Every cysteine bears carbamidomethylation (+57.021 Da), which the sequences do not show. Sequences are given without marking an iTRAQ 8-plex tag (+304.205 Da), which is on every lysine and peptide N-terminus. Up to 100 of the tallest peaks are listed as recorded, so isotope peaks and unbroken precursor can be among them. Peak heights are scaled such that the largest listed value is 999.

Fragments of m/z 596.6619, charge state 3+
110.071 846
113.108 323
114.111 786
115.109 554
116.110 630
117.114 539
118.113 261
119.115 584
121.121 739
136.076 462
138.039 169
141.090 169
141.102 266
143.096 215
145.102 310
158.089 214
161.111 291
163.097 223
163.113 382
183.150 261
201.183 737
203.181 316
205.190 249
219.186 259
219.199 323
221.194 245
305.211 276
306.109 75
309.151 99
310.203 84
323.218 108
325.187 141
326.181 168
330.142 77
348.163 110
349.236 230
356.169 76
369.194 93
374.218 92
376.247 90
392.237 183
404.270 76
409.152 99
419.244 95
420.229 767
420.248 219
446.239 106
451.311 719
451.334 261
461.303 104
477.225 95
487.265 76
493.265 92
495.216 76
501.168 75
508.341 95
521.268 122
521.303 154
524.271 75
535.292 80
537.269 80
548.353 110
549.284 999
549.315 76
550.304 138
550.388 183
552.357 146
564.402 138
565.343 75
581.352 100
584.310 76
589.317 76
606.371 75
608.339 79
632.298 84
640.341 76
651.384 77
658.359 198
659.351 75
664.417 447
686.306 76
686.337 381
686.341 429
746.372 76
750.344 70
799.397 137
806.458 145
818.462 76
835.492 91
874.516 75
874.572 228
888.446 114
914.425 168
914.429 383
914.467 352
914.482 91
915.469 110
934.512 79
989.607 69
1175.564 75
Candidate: DEHLDPINVK [confident]
Calculated monoisotopic mass: 1787.0039 Da; Neutral mass: 1786.964 Da
Marked peaks:
451.31  y1
550.39  y2
664.42  y3
874.57  y5
989.61  y6
420.25  b1
549.28  b2
686.34  b3
914.47  b5
658.36  a3
325.19  internal PIN
110.07  imm(H)
305.21  intact tag
113.11  tag reporter
114.11  tag reporter
115.11  tag reporter
116.11  tag reporter
117.11  tag reporter
118.11  tag reporter
119.12  tag reporter
121.12  tag reporter
915.47  b5 iso1

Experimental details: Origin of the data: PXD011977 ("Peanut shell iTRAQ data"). The sample is from Arachis hypogaea. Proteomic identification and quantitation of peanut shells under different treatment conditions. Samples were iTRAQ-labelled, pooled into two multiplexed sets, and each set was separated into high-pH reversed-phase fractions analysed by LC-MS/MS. Sample details: run type: fraction series; material: shell; extract: high-pH reversed-phase peptide fraction; itraq channels: mixed treatment conditions. Cleavage enzyme: trypsin. Mass spectrometer used: TripleTOF 5600.